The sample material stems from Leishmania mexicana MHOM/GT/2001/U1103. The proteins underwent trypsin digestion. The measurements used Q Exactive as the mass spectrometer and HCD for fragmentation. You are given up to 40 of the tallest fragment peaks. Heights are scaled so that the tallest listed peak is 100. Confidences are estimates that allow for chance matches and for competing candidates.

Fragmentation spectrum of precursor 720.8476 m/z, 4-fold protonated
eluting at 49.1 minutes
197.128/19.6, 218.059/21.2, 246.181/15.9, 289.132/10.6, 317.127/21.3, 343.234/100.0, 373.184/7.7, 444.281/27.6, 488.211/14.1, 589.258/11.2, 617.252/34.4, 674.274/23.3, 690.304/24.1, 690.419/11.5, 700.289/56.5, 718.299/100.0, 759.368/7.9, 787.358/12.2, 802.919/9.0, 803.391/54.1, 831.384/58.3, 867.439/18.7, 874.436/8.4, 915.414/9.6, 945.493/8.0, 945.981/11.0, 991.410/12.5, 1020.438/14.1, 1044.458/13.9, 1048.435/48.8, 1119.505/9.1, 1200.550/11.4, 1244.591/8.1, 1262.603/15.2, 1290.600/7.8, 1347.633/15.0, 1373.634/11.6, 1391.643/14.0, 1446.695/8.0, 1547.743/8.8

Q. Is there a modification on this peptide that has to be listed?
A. Yes: carbamidomethylation on C8.

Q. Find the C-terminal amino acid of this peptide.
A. K (lysine).

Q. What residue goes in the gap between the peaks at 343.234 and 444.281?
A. They sit 101.047 apart, and that matches threonine (T) (residue mass 101.048).

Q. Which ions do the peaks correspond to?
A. y2 +VK = 246.181 | y3 +P = 343.234 | y4 +T = 444.281 | y6 +FV = 690.419 | y14^2 = 802.919 | y15^2 +E = 867.439 | y17^2 +GV = 945.493 | b3 +SER = 373.184 | b4 +D = 488.211 | b5 +E = 617.252 | b6 +T = 718.299 | b7 +I = 831.384 | b8 +C(cam) = 991.410 | b9 +G = 1048.435 | b6-H2O = 700.289 | a5 = 589.258 | a6 = 690.304 | a7 = 803.391 | a9 = 1020.438 | internal PV = 197.128 | internal C(cam)G = 218.059 | internal C(cam)GV = 317.127

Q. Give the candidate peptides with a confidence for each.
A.
  SERDETIC(cam)GVESQEGERLDFVTPVK	0.99

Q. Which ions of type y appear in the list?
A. y2, y3, y4, y6, y14, y15 and y17.

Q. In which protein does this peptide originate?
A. Dynein heavy chain (LMXM_33_3880, E9B5I1), residues 1718 to 1742.

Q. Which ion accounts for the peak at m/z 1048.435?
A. It is b9 at m/z 1048.435: the first 9 residues (SERDETICG), charge 1+.